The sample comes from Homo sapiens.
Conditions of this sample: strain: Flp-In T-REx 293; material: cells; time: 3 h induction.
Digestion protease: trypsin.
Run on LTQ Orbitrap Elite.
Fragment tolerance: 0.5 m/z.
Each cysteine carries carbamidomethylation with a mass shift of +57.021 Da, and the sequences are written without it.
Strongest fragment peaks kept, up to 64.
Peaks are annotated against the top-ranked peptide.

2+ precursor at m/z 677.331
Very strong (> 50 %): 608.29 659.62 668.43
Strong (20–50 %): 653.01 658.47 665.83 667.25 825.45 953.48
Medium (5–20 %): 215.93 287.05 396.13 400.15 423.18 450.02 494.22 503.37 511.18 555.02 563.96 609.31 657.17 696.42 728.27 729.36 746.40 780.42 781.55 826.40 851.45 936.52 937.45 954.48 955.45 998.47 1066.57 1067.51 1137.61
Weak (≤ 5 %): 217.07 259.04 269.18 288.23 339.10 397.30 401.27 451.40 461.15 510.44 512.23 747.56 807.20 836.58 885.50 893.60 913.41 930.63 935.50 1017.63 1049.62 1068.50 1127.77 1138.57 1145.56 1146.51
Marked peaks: {"y3": 396.13, "y4": 511.18, "y5": 608.29, "y7": 780.42, "y8": 851.45, "y9": 998.47, "y10^2": 563.96, "b4": 503.37, "b7": 746.40, "y4-NH3": 494.22, "y10-H2O^2": 555.02, "b3-NH3": 339.10, "b6-H2O": 657.17, "b7-H2O": 728.27, "b8-H2O": 825.45, "a11": 1145.56, "precursor-H2O^2": 668.43, "y3 M+1": 397.30, "y5 M+1": 609.31, "b7 M+1": 747.56, "y7 M+1": 781.55}
Best candidate: INQM[+15.9949]ATAPDSQR[+6.0201], very strong
Modified residues: oxidation on M4 and a heavy SILAC label on R12; Theoretical neutral mass: 1352.6450 Da; Intensity explained: 43%; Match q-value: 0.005; Source protein: Structural maintenance of chromosomes protein 3 (SMC3, Q9UQE7); Species: Homo sapiens; Stretches of unproven order: I1-N2, T6-A7, S10-R12